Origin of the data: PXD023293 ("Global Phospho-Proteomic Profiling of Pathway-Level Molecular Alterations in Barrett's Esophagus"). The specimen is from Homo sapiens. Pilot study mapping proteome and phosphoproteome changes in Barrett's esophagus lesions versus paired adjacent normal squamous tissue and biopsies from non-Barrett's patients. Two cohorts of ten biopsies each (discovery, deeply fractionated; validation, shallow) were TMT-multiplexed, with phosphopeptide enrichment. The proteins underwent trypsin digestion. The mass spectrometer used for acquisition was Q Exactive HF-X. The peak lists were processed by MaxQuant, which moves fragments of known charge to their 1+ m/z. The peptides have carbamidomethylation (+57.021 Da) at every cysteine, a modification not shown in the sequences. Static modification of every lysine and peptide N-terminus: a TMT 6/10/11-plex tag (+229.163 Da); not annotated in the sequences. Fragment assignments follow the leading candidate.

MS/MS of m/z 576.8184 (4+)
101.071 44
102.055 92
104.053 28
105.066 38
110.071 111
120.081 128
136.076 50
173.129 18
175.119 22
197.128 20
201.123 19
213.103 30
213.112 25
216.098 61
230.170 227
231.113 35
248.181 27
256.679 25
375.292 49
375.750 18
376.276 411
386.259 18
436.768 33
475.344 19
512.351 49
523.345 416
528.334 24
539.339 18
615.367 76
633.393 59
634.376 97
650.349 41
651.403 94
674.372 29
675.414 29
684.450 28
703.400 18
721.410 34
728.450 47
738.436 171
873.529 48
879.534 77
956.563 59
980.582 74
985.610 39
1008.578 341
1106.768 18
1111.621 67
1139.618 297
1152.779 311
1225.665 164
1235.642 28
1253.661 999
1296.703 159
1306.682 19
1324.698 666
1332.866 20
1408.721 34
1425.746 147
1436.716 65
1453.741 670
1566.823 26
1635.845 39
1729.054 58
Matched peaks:
376.276  y1
523.345  y2
651.403  y3
738.436  y4
375.750  b2++
879.534  b3
1008.578  b4
1139.618  b5
1253.661  b6
1324.698  b7
1453.741  b8
1566.823  b9
633.393  y3-H2O
634.376  y3-NH3
721.410  y4-NH3
1235.642  b6-H2O
1306.682  b7-H2O
1436.716  b8-NH3
1635.845  b10-H2O
980.582  a4
1111.621  a5
1225.665  a6
1296.703  a7
1425.746  a8
173.129  int IS-CO
201.123  int IS
216.098  int SQ
101.071  immonium Q
102.055  immonium E
104.053  immonium M
120.081  immonium F
136.076  immonium Y
230.170  cleaved tag
Candidates:
#1 KYEEMNAEISQFK (0.99)
Modified residues: only the fixed ones; Calculated monoisotopic mass: 2303.2440 Da; Intensity explained: 81%; Bond coverage: 11 of 12; Source protein: Guanylate-binding protein 6 (GBP6, Q6ZN66); Organism: Homo sapiens